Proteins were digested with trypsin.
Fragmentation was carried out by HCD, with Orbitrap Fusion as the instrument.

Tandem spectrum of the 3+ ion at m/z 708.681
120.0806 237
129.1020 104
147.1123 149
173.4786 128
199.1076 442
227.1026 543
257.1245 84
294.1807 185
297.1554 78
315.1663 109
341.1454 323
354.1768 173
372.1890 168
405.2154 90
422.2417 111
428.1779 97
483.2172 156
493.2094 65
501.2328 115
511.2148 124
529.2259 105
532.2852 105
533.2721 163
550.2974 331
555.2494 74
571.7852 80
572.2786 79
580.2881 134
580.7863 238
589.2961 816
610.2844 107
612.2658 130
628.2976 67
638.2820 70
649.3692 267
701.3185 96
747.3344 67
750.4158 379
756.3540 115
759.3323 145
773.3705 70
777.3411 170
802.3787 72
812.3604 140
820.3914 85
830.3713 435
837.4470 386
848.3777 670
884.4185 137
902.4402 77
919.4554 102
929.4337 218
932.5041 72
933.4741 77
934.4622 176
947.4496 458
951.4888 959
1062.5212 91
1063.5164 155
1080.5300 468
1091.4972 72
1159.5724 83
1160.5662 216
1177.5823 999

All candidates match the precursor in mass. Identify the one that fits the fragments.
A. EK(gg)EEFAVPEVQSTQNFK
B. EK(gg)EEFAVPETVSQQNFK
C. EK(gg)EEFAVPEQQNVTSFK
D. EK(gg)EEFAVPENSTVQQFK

D fits best. The b and y ions that match come to 11 for A, 11 for B, 11 for C and 16 for D.

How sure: 99%
Fragment ions:
* 120.08 = imm F
* 129.10 = y1-H2O
* 147.11 = y1
* 199.11 = int. PE-CO
* 227.10 = int. PE
* 257.12 = int. QQ
* 294.18 = y2
* 341.15 = int. PEN
* 354.18 = b2-H2O
* 372.19 = b2
* 405.22 = y3-NH3
* 422.24 = y3
* 428.18 = int. PENS
* 483.22 = b3-H2O
* 501.23 = b3
* 529.23 = int. PENST
* 532.29 = y4-H2O
* 533.27 = y4-NH3
* 550.30 = y4
* 580.29 = y10-H2O++
* 580.79 = y10-NH3++
* 589.30 = y10++
* 612.27 = b4-H2O
* 628.30 = int. PENSTV
* 649.37 = y5
* 750.42 = y6
* 759.33 = b5-H2O
* 777.34 = b5
* 830.37 = b6-H2O
* 837.45 = y7
* 848.38 = b6
* 919.46 = a7
* 929.43 = b7-H2O
* 933.47 = y8-H2O
* 934.46 = y8-NH3
* 947.45 = b7
* 951.49 = y8
* 1062.52 = y9-H2O
* 1063.52 = y9-NH3
* 1080.53 = y9
* 1159.57 = y10-H2O
* 1160.57 = y10-NH3
* 1177.58 = y10